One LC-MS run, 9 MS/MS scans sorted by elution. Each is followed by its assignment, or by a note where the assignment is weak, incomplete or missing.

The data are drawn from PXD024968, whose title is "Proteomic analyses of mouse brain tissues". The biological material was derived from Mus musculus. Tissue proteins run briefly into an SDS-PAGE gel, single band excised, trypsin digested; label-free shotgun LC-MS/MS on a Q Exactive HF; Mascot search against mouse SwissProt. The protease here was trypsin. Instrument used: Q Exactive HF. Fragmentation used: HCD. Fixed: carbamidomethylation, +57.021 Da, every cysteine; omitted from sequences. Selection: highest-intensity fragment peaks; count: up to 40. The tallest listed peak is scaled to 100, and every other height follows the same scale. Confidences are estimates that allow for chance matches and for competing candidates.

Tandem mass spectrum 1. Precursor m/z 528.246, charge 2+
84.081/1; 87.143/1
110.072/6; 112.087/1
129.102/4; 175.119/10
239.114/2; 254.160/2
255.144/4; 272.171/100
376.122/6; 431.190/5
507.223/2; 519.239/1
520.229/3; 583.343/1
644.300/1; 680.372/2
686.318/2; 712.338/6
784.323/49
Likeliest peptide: unassigned

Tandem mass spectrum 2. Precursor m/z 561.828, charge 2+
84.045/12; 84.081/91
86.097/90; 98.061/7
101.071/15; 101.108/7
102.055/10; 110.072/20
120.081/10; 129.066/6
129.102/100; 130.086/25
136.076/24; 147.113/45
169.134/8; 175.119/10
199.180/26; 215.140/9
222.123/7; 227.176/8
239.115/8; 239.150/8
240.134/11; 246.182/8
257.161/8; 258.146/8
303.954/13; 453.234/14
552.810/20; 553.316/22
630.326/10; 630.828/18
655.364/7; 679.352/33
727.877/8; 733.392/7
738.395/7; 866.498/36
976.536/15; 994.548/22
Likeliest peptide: KQTALAELVK, carrying a sodium ion in place of a proton (+21.982 Da) at an undetermined site, 40%
Peak annotations:
  129.10 y1-H2O
  84.08 imm K-NH3
  86.10 imm L/I
  147.11 y1
  866.50 y8
  130.09 y1-NH3
  994.55 y9
  553.32 prec-NH3++
  101.07 imm Q
  976.54 b9
  84.05 imm Q-NH3
  240.13 b2-NH3
  239.15 b2-H2O
  257.16 b2
  246.18 y2
  101.11 a1

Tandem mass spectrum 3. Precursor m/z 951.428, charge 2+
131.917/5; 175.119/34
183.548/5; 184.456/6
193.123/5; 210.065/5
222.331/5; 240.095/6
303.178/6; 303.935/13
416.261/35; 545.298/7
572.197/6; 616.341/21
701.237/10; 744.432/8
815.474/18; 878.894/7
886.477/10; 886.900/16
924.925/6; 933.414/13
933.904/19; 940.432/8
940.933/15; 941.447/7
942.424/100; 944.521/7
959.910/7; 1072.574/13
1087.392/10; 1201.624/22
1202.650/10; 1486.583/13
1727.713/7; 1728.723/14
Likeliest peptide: EQYEEEQEAKAELQR + a sodium ion in place of a proton (+21.982 Da) (site open), 90%
Peak annotations:
  942.42 prec-H2O++
  416.26 y3
  175.12 y1
  1201.62 y10
  616.34 y5
  815.47 y7
  1728.72 b14 13C
  1072.57 y9
  1486.58 b12
  1087.39 b8
  701.24 b5
  744.43 y6
  545.30 y4
  1727.71 b14
  944.52 y8
  572.20 b4
  303.18 y2

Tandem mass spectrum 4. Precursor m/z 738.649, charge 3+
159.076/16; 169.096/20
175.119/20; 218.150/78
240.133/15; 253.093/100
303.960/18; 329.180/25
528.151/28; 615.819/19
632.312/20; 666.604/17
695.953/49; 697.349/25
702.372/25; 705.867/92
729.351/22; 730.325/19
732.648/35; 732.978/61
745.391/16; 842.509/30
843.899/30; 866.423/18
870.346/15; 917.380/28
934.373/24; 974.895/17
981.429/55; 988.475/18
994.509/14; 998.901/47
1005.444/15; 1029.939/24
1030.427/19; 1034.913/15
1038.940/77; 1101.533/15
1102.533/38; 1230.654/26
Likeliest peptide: HDCDLLREQYEEEQEAK with a sodium ion in place of a proton (+21.982 Da) (unlocalised), 40%
Peak annotations:
  253.09 b2
  218.15 y2
  1038.94 y16++
  732.98 prec-NH3+++
  981.43 y15++
  998.90 b15++
  732.65 prec-H2O+++
  843.90 y13++
  528.15 b4
  329.18 y3-H2O
  1029.94 y16-H2O++
  934.37 b14++
  1030.43 y16-NH3++
  870.35 b13++

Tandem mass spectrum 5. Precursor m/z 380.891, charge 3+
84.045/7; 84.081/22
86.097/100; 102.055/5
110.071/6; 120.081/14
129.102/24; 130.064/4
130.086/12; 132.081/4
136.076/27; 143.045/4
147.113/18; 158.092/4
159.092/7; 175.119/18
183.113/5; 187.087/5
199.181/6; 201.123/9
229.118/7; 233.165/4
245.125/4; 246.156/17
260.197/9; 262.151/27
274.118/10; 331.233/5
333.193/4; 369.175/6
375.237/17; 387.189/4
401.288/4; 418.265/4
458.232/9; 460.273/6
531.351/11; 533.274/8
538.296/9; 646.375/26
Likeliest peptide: VKFLNYLSR selected as M+1, 98%
Peak annotations:
  86.10 imm L/I
  262.15 y2
  136.08 imm Y
  84.08 imm K-NH3
  175.12 y1
  375.24 b3
  120.08 imm F
  201.12 int. LS
  538.30 y4
  183.11 int. LS-H2O
  245.13 y2-NH3
  158.09 y1-NH3

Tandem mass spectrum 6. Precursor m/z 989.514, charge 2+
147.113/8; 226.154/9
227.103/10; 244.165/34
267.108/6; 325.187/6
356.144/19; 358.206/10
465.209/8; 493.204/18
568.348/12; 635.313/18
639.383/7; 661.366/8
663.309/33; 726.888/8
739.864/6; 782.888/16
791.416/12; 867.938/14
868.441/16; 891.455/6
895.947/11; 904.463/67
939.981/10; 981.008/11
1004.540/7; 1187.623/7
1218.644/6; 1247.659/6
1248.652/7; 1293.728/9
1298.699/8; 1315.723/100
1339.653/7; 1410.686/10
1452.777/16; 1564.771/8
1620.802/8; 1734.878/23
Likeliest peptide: VAPEEHPTLLTEAPLNPK plus a sodium ion in place of a proton (+21.982 Da), site not determined, 90%
Peak annotations:
  1315.72 y12
  904.46 y16++
  244.17 y2
  663.31 b6
  1734.88 b16
  356.14 int. PEE
  635.31 a6
  493.20 int. PEEH
  868.44 b16++ 13C
  1452.78 y13
  867.94 b16++
  568.35 y5
  791.42 y14++
  981.01 prec-NH3++
  895.95 y16-NH3++
  358.21 y3
  227.10 int. PE
  939.98 y17++
  1410.69 b13
  226.15 y2-H2O
  726.89 y13++
  465.21 int. EHPT
  1298.70 y12-NH3
  147.11 y1
  639.38 y6
  1339.65 b12
  1004.54 y9
  267.11 int. EH
  891.46 y8
  325.19 int. PLN

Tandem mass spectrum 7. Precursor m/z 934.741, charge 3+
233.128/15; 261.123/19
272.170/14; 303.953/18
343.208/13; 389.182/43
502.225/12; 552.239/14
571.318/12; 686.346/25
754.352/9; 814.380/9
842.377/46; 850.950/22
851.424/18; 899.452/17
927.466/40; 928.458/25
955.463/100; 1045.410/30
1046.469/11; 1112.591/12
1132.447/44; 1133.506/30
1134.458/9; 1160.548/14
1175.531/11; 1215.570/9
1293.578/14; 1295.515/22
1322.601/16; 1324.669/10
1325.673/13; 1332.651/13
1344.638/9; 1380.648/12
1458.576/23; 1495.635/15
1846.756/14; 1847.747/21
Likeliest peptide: TREDGPWIPYQYYSGSCENTYSK selected as M+1, 55%; alternatively TREDGPWIPYQ[+0.9840]YYSGSCENTYSK, 35%
Either deamidation, or the instrument picked a heavier isotope.
Peak annotations, assuming the first:
  955.46 b8
  842.38 b7
  1132.45 y10
  389.18 int. PYQ
  927.47 a8
  1045.41 y9
  1458.58 y12
  1295.52 y11
  1847.75 y15 13C
  552.24 int. PYQY
  1846.76 y15
  502.23 b4
  814.38 a7
  1215.57 b10

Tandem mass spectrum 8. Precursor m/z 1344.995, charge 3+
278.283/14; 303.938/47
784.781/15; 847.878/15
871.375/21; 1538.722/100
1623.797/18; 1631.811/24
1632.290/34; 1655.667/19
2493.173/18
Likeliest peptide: ETVTVLP[+15.9949]GASFFSSDESFAMIRGGHVNLTMLGAMQVSK selected as M+2, 15%; alternatively ETVTVLPGASFFSSDESFAMIRGGHVNLTM[+15.9949]LGAMQVSK selected as M+2, 15%; alternatively ETVTVLPGASFFSSDESFAMIRGGHVNLTMLGAM[+15.9949]QVSK selected as M+2, 15%; alternatively ETVTVLPGASFFSSDESFAM[+15.9949]IRGGHVNLTMLGAMQVSK selected as M+2, 10%
These differ only in where the modification sits.
Peak annotations, assuming the first: nothing assigned

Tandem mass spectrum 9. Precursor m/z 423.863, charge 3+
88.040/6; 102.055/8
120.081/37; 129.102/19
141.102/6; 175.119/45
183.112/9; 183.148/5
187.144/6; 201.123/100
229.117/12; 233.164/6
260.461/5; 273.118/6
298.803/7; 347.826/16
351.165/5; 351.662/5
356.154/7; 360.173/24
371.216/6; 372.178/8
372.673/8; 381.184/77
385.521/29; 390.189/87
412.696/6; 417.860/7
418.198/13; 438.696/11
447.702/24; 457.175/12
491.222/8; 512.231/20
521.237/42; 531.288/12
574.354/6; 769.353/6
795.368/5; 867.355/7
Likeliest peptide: DLFDPIIQDR with a calcium ion in place of two protons (+37.947 Da); the site is not settled, 90%
Peak annotations:
  201.12 a2
  175.12 y1
  521.24 y8++
  120.08 imm F
  385.52 y9+++
  447.70 y7++
  512.23 y8-H2O++
  347.83 y8+++
  229.12 b2
  531.29 y4
  438.70 y7-H2O++
  417.86 prec-H2O+++
  298.80 y7+++
  273.12 y2-NH3
  371.22 y6++
  88.04 a1